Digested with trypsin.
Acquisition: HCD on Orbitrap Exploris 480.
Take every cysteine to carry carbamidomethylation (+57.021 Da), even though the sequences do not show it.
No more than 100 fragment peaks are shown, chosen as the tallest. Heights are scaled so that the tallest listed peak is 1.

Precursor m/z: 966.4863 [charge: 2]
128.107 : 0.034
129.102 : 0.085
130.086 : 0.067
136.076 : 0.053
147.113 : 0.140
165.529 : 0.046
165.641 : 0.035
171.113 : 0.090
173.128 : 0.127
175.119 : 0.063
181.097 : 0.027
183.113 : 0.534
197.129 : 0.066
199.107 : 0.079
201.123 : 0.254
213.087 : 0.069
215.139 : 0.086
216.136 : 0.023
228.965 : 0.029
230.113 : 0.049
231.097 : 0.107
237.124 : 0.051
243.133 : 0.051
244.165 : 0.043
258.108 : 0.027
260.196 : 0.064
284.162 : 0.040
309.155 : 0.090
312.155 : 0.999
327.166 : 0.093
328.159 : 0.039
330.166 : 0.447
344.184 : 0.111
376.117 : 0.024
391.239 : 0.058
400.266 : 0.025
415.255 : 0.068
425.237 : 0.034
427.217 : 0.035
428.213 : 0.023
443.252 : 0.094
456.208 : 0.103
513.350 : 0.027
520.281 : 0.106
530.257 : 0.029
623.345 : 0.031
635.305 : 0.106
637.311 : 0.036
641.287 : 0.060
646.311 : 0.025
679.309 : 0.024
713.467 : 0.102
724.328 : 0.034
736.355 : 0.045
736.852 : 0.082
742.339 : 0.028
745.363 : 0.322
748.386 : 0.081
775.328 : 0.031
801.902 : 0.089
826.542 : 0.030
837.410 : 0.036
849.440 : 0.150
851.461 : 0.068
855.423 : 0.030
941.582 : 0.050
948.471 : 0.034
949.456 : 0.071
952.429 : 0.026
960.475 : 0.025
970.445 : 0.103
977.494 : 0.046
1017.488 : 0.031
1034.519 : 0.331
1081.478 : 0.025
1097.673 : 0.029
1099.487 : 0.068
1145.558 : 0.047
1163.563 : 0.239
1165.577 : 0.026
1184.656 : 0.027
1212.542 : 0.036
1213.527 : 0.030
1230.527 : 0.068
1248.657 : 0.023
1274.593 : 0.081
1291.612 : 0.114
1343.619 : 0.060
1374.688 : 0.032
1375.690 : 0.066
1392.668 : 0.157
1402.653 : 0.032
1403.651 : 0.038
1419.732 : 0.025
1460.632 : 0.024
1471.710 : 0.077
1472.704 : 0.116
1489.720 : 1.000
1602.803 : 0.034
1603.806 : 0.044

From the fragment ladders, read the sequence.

Precursor m/z 966.4863, charge 2+, neutral mass 1930.958 Da.

y series, read from the C-terminus, starting from water plus a proton (19.018):
y1 147.113: +128.095 = K
y2 260.196: +113.083 = L/I
y3 391.239: +131.043 = M
y4 520.281: +129.042 = E
y5 635.305: +115.024 = D
y6 748.386: +113.081 = L/I
y7 849.440: +101.054 = T
y8 977.494: +128.054 = Q
y9 1034.519: +57.025 = G
y10 1163.563: +129.044 = E
y11 1291.612: +128.049 = Q
y12 1392.668: +101.056 = T
y13 1489.720: +97.052 = P
y14 1602.803: +113.083 = L/I
Going from the last y ion to the whole peptide (MH+): 329.16 = residues left unassigned

b-ion series, N-terminus onward, starting at 1.007 (a proton):
b2 201.123: +200.116 = a gap that may be L/I + S, or T + V (this step gives no order)
b3 330.166: +129.043 = E
b4 443.252: +113.086 = L/I

Partial sequence: <200.116>ELPTQEGQTLDEMLK. L stands for leucine or isoleucine, which have the same mass.

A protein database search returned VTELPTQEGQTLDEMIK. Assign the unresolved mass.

200.116 = VT (calculated 200.116)
Whole peptide: calculated 1930.956 Da, measured 1930.958.

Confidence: very high, 99%
Peak labels:
1489.720: y13
312.155: b3-H2O
183.113: b2-H2O
330.166: b3
1034.519: y9
745.363: y13 2+
201.123: b2
1163.563: y10
1392.668: y12
849.440: y7
147.113: y1
173.128: a2
1472.704: y13-NH3
1291.612: y11
344.184: TEL internal
231.097: TE internal
520.281: y4
635.305: y5
456.208: PTQE internal
443.252: b4
327.166: PTQ internal
309.155: PTQ-H2O internal
171.113: PT-CO internal
801.902: y14 2+
215.139: TL internal
129.102: y1-H2O
736.852: y13-NH3 2+
748.386: y6
1274.593: y11-NH3
199.107: PT internal
1471.710: y13-H2O
213.087: TE-H2O internal
415.255: a4
130.086: y1-NH3
197.129: TL-H2O internal
260.196: y2
641.287: PTQEGQ internal
391.239: y3
243.133: EL internal
230.113: TQ internal
1145.558: y10-H2O
977.494: y8
736.355: y13-H2O 2+
1603.806: y14 iso1
637.311: y11-H2O 2+
425.237: b4-H2O
1602.803: y14
1017.488: y9-NH3
623.345: b6-H2O
258.108: QE internal
181.097: PT-H2O internal
960.475: y8-NH3
646.311: y11 2+
376.117: DEM internal